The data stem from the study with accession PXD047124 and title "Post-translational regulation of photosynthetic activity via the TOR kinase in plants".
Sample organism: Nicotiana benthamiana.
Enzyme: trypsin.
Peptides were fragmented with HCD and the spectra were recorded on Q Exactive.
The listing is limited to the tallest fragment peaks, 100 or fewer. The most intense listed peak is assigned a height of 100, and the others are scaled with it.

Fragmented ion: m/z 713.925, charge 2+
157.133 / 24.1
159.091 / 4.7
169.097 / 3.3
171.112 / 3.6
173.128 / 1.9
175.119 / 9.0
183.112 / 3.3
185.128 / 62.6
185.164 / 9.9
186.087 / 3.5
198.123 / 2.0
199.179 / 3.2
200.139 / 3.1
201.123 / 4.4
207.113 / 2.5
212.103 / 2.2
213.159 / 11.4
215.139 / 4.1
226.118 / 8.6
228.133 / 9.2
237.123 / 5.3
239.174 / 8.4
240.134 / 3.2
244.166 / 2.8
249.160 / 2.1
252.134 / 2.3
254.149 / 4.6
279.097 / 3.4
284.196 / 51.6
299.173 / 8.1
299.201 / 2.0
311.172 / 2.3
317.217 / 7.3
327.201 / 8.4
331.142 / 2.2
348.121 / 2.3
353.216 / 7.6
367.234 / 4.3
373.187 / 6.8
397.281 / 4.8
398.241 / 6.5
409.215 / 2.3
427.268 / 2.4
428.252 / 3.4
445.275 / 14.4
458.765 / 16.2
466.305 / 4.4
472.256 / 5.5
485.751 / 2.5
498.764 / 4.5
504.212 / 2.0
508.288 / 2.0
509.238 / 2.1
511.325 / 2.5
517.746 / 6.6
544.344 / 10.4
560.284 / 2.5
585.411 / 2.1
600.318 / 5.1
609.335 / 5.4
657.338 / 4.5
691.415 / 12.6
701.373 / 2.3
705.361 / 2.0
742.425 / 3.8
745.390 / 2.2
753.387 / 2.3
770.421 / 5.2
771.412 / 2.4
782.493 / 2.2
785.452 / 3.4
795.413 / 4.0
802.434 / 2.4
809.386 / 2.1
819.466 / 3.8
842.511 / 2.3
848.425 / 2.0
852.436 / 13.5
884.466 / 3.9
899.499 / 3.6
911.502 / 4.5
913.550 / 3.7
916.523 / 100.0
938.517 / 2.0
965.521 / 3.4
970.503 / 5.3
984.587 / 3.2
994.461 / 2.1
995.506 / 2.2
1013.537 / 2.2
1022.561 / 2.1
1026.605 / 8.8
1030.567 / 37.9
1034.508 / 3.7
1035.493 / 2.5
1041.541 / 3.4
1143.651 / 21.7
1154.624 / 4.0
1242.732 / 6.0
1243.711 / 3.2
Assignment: ALVLNPQFVQGIK - very strong
Modified residues: none; Theoretical neutral mass: 1425.8344 Da; Intensity explained: 66%; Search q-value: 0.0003; Residues the ladder does not order: A1-L2, G11-K13
Fragment assignments:
  157.133 a2
  171.112 int. GI
  185.128 b2
  185.164 int. LV-CO
  186.087 int. QG
  198.123 int. PQ-CO
  200.139 int. LN-CO
  212.103 int. NP
  213.159 int. LV
  226.118 int. PQ
  228.133 int. LN
  284.196 b3
  299.173 int. QGI
  317.217 y3
  327.201 int. VLN
  373.187 int. PQF
  397.281 b4
  398.241 int. VQGI
  427.268 y4-H2O
  428.252 y4-NH3
  445.275 y4
  458.765 y8++
  472.256 int. PQFV
  511.325 b5
  544.344 y5
  657.338 int. PQFVQG
  691.415 y6
  819.466 y7
  899.499 y8-NH3
  916.523 y8
  1013.537 y9-NH3
  1030.567 y9
  1143.651 y10